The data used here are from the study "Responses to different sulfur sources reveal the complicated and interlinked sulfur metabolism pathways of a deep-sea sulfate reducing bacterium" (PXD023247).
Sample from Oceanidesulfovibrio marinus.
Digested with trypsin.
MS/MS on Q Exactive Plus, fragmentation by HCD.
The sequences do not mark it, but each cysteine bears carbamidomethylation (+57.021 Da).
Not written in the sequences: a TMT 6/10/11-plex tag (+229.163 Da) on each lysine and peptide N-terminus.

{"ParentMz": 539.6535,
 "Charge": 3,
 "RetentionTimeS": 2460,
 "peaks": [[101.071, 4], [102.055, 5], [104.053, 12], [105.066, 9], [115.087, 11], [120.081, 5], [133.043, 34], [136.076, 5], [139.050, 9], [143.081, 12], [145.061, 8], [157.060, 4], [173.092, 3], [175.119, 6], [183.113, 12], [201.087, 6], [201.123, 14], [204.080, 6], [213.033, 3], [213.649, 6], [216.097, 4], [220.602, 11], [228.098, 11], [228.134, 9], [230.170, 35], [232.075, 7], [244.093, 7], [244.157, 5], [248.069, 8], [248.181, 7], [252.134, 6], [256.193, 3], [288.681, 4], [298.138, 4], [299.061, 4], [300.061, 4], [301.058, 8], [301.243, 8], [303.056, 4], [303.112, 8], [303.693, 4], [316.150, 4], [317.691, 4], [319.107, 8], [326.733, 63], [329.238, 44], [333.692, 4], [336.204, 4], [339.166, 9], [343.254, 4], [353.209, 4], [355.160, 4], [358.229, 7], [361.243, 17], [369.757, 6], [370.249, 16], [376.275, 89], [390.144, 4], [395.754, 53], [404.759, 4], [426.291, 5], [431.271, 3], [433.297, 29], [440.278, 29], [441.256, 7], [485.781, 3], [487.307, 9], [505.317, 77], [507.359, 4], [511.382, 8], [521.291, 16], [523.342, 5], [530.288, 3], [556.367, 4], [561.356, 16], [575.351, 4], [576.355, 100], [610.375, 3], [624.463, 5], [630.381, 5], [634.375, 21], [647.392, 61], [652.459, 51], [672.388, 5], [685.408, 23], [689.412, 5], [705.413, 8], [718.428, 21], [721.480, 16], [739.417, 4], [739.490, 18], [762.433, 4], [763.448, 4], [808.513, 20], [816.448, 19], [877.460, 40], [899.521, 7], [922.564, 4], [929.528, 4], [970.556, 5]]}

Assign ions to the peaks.
- 376.275: y1 +K
- 505.317: y2 +E
- 576.355: y3 +A
- 288.681: y3(2+)
- 647.392: y4 +A
- 718.428: y5 +A
- 329.238: b1 +V
- 426.291: b2 +P
- 652.459: b4 +LI
- 739.490: b5 +S
- 899.521: b6 +C
- 970.556: b7 +A
- 487.307: y2-18
- 244.157: y2-18(2+)
- 721.480: b5-18
- 301.243: a1
- 511.382: a3
- 624.463: a4
- 303.112: internal-CAA
- 319.107: internal-SCA
- 390.144: internal-SCAA
- 102.055: immonium E
- 133.043: immonium C(cam)
- 230.170: tag ion

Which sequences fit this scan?
VPLISCAAAEK (confidence 0.99)

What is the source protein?
ABC transporter substrate-binding protein (E8L03_09815, A0ABX6NHM9), residues 117 to 127; it is shared, with other genes numbering 1.

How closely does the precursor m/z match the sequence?
theoretical_mz=539.6530; error=+0.8 ppm.

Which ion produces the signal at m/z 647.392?
Peak m/z 647.392 -> y4: the last 4 residues (AAEK), charge 1+.